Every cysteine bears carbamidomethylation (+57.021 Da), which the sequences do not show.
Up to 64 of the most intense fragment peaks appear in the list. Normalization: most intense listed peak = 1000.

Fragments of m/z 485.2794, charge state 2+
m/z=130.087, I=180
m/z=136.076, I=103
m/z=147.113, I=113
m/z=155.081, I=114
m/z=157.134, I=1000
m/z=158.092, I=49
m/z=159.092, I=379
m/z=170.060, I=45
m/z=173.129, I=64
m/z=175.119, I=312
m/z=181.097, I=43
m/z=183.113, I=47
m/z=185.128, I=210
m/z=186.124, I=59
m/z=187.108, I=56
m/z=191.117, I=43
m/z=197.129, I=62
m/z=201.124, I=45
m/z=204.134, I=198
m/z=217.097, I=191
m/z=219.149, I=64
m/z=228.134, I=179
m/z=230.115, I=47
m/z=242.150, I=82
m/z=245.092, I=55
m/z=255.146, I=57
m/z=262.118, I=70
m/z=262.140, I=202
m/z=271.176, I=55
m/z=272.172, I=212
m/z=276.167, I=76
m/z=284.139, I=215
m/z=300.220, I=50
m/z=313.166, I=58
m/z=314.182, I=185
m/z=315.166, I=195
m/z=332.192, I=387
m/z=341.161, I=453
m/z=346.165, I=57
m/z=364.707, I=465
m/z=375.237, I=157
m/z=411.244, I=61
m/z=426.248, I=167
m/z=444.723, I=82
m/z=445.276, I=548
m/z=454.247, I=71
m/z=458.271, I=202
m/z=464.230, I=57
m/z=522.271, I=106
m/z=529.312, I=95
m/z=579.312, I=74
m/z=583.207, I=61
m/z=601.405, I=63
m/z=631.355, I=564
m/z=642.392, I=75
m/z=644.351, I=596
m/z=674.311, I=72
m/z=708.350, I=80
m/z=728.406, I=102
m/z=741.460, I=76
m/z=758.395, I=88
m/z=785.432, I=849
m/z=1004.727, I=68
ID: AIGPWIQGK, very high
Formula: C46H72N12O11
Calculated mass: 968.5444 Da
Precursor error: -0.1 ppm
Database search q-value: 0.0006
Source protein: Alpha-actinin-3 (Actn3, O88990)
Residues: 654-662
Protein's organism: Mus musculus
Measured neutral mass: 968.544 Da
Peaks accounted for:
| m/z | ion |
|---|---|
| 130.087 | y1-NH3 |
| 147.113 | y1 |
| 155.081 | GP internal |
| 157.134 | a2 |
| 159.092 | Imm-W |
| 185.128 | b2 |
| 186.124 | y2-H2O |
| 187.108 | y2-NH3 |
| 204.134 | y2 |
| 242.150 | b3 |
| 284.139 | PW internal |
| 314.182 | y3-H2O |
| 315.166 | y3-NH3 |
| 332.192 | y3 |
| 341.161 | GPW internal |
| 364.707 | y6²⁺ |
| 445.276 | y4 |
| 454.247 | IGPW internal |
| 631.355 | y5 |
| 728.406 | y6 |
| 785.432 | y7 |

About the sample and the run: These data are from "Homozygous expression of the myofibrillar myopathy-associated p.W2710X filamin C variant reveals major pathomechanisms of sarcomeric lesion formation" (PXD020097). The sample comes from Mus musculus. Experimental condition: material: soleus muscle fiber sarcoplasm, laser-microdissected; extract: tryptic digest. The proteins had been digested by trypsin. Analysis was carried out on Q Exactive.